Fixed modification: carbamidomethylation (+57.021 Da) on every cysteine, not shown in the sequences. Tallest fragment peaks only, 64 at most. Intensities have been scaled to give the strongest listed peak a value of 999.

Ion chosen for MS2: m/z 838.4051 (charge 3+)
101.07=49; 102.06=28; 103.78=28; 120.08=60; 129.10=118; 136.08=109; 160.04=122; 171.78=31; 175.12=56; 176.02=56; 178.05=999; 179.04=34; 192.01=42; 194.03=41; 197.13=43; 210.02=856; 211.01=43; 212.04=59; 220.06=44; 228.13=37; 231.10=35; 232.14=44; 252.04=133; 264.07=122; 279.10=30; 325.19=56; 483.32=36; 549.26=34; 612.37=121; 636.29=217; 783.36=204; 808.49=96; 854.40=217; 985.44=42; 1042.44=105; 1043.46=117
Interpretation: KQLIEPVQYDEQGMAFSTSEGR
Reliability: secure
Modifications: none | Mass error: +1.2 ppm | Share of listed intensity explained: 31% | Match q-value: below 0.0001 | Protein match: Small ribosomal subunit protein uS9m (Mrps9, Q9D7N3) | Taxon: Mus musculus | Stretches of unproven order: K1-I4, P6-V7, Q8-G13, T18-E20
Matched peaks: 101.07 -> imm. Q, 102.06 -> imm. E, 120.08 -> b2-H2O++, 136.08 -> imm. Y, 175.12 -> y1, 232.14 -> y2, 325.19 -> internal PVQ, 483.32 -> b4, 549.26 -> y5, 612.37 -> b5, 636.29 -> y6, 783.36 -> y7, 808.49 -> b7, 854.40 -> y8, 985.44 -> y9

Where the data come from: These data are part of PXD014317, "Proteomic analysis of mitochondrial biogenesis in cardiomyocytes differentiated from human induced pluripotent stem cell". Species in the dataset: Homo sapiens and Mus musculus. Sample details: material: heart; time: adult (90 days); extract: mitochondria-enriched protein extract. Digested with trypsin. Instrument | Q Exactive.